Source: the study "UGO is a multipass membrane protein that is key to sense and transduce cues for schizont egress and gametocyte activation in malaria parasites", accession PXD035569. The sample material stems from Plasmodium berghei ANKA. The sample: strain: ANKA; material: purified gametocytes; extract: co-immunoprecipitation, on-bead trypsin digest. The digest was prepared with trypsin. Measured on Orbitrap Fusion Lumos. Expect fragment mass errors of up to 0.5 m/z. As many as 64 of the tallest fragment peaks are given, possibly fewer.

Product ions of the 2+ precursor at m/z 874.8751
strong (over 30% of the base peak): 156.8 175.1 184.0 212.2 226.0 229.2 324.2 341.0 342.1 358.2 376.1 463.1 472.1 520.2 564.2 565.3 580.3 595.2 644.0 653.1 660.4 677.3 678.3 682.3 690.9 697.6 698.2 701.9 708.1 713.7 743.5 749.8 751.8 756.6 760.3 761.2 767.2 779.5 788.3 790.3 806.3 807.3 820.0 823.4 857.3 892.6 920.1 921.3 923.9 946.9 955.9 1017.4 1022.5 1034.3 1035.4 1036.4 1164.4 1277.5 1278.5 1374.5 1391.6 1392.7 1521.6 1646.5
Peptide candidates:
1) NNENNENNEITSSNR: very strong
Modifications: none
Elemental formula: C65H105N25O32
Precursor error: -0.1 ppm
Matched intensity: 32%
Bonds covered: 11 of 14
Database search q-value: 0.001
Source protein: Cleft-like protein 1 (PBANKA_1246600, A0A509AR86)
Location: 167-181
Observed mass: 1747.736 Da
Order not shown by the fragments: N5-E6, S13-N14
Peak identities:
| m/z | ion |
|---|---|
| 175.1 | y1 |
| 229.2 | b2 |
| 341.0 | b3-NH3 |
| 358.2 | b3 |
| 376.1 | y3 |
| 463.1 | y4 |
| 472.1 | b4 |
| 564.2 | y5 |
| 677.3 | y6 |
| 698.2 | b6-NH3 |
| 806.3 | y7 |
| 920.1 | y8 |
| 1034.3 | y9 |
| 1277.5 | y11 |
| 1278.5 | y11 isotope |
| 1391.6 | y12 |